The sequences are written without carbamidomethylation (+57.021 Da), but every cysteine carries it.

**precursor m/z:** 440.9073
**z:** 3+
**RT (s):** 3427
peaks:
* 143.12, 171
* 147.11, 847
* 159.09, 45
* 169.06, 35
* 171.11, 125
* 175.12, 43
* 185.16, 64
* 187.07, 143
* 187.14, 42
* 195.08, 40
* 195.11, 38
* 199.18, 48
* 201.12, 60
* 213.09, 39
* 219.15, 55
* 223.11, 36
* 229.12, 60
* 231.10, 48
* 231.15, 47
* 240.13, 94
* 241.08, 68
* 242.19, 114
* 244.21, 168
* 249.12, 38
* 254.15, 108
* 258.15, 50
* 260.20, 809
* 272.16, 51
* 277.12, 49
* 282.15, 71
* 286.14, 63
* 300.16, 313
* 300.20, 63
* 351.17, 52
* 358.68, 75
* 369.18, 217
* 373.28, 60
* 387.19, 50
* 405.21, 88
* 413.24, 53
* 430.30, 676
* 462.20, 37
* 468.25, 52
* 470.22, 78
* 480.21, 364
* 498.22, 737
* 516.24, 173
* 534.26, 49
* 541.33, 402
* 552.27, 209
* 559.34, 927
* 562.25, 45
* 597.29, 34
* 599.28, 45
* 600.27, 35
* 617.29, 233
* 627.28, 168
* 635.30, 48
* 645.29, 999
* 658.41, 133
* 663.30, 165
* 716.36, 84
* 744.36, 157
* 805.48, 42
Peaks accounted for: 147.11 y1 +K; 260.20 y2 +L; 373.28 y3 +I; 187.14 y3^2; 430.30 y4 +G; 559.34 y5 +E; 658.41 y6 +V; 805.48 y7 +F; 387.19 b3 +EEK; 663.30 b5 +EF; 242.19 y2-H2O; 541.33 y5-H2O; 241.08 b2-H2O; 369.18 b3-H2O; 498.22 b4-H2O; 645.29 b5-H2O; 744.36 b6-H2O; 231.10 a2; 635.30 a5; 143.12 internal GI-CO; 169.06 internal EG-H2O; 171.11 internal GI; 187.07 internal EG; 201.12 internal VE-CO; 229.12 internal VE; 240.13 internal EK-H2O; 249.12 internal EF-CO; 258.15 internal EK; 277.12 internal EF; 282.15 internal EGI-H2O; 286.14 internal VEG; 300.16 internal EGI; 405.21 internal KEF; 413.24 internal EGIL; 534.26 internal EKEF
Sequences that fit:
* EEKEFVEGILK, 0.99
Modifications: none; Molecular formula: C60H97N13O20; Mass error: +2.1 ppm; Explained intensity: 76%; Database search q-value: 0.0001; Measured neutral mass: 1319.700 Da

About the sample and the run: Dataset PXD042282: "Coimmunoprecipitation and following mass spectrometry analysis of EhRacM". Biological source: Entamoeba histolytica HM-1:IMSS. Sample conditions: strain: HM-1:IMSS; material: trophozoites; genotype: HA-EhRacM overexpression; treatment: DSP crosslinking; medium: BIS medium; extract: anti-HA co-immunoprecipitation eluate. The digest was prepared with trypsin. Instrument of acquisition: Orbitrap Fusion Lumos.